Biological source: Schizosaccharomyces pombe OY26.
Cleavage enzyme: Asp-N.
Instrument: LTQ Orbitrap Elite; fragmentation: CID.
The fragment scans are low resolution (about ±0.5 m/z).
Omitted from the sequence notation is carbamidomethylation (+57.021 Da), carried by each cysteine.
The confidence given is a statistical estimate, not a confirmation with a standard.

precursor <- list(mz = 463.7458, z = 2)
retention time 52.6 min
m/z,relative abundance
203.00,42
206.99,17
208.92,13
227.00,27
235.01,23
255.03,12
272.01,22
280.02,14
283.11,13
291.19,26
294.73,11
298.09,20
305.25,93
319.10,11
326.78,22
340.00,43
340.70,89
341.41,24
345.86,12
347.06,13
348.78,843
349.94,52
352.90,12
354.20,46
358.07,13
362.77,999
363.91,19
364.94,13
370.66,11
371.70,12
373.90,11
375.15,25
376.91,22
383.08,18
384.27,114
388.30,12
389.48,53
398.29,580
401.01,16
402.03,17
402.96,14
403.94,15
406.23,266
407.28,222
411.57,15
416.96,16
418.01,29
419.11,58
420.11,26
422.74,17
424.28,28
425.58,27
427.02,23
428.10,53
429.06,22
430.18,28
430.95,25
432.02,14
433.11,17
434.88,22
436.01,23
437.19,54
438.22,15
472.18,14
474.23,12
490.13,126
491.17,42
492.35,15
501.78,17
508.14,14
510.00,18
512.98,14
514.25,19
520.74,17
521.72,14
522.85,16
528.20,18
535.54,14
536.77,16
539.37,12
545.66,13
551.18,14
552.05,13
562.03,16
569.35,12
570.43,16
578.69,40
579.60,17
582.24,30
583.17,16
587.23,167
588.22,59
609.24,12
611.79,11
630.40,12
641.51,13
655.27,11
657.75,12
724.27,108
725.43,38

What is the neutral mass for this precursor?
It is 925.477 Da, since (m/z − 1.00728) × 2 gives that value.

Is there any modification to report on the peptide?
No, none to report.

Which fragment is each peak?
* 203.00 = y2+ +AL
* 437.19 = y4+ +PH
* 406.23 = y7++ +RFA
* 272.01 = b2+ +DR
* 419.11 = b3+ +F
* 490.13 = b4+ +A
* 587.23 = b5+ +P
* 724.27 = b6+ +H
* 362.77 = b6++
* 398.29 = b7++ +A
* 438.22 = y4+ iso1
* 491.17 = b4+ iso1
* 588.22 = b5+ iso1
* 725.43 = b6+ iso1

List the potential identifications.
DRFAPHAL
How sure: very strong, 99%